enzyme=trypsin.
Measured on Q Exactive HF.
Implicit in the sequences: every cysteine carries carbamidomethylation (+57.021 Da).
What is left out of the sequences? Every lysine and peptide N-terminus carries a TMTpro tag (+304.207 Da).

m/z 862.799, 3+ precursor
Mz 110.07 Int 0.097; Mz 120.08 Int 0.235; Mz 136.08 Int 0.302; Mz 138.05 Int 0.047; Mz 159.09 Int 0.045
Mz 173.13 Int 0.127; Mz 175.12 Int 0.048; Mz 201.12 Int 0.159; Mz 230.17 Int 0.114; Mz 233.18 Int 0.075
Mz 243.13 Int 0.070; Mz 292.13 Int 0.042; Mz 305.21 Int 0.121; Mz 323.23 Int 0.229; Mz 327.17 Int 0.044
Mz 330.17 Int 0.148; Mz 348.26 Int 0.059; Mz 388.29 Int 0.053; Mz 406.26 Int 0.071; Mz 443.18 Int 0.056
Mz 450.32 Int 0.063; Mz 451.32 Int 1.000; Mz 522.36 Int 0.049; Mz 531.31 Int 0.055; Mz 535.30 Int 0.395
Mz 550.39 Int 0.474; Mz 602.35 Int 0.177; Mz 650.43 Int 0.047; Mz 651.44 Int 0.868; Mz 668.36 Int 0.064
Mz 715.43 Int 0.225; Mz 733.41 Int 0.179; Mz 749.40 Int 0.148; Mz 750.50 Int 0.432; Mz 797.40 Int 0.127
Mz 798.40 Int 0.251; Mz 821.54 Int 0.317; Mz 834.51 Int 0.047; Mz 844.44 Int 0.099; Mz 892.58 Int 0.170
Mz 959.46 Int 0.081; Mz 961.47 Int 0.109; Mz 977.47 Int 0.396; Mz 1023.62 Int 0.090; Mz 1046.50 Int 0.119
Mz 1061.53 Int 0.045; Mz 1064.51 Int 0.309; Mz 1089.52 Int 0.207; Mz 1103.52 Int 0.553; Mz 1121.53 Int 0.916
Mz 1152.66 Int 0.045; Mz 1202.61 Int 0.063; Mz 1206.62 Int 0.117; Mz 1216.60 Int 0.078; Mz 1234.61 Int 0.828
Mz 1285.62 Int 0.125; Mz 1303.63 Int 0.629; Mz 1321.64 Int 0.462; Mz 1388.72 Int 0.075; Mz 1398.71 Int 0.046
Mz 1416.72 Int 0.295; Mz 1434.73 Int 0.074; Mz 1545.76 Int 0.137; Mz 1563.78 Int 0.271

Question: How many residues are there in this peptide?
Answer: The peptide has 19 residues.

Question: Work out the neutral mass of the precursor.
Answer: 2585.375 Da, from (m/z − 1.00728) × 3.

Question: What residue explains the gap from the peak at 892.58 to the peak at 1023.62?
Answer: A difference of 131.04 is observed; it matches methionine (M), residue mass 131.04.

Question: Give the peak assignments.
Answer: 451.32 (y1), 550.39 (y2), 651.44 (y3), 750.50 (y4), 821.54 (y5), 892.58 (y6), 1023.62 (y7), 1152.66 (y8), 406.26 (b1), 535.30 (b2), 733.41 (b4), 977.47 (b6), 1064.51 (b7), 1121.53 (b8), 1234.61 (b9), 1321.64 (b10), 1434.73 (b11), 1563.78 (b12), 844.44 (b5-H2O), 959.46 (b6-H2O), 1046.50 (b7-H2O), 1103.52 (b8-H2O), 1216.60 (b9-H2O), 1303.63 (b10-H2O), 1416.72 (b11-H2O), 1545.76 (b12-H2O), 1206.62 (a9), 173.13 (int(IS-CO)), 201.12 (int(IS)), 243.13 (int(LE)), 330.17 (int(SLE)), 443.18 (int(PTED)), 305.21 (tag ion)

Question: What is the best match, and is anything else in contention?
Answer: TEPTEDSGISLEMAAVTVK
Confidence: very high

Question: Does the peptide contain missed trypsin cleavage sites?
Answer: No missed sites.

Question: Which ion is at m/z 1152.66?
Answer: m/z 1152.66 corresponds to y8, i.e. the last 8 residues (EMAAVTVK), charge 1+.

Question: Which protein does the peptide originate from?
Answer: General transcription factor II-I (Gtf2i, Q5U2Y1), residues 222 to 240.

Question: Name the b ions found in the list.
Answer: b1, b2, b4, b6, b7, b8, b9, b10, b11 and b12.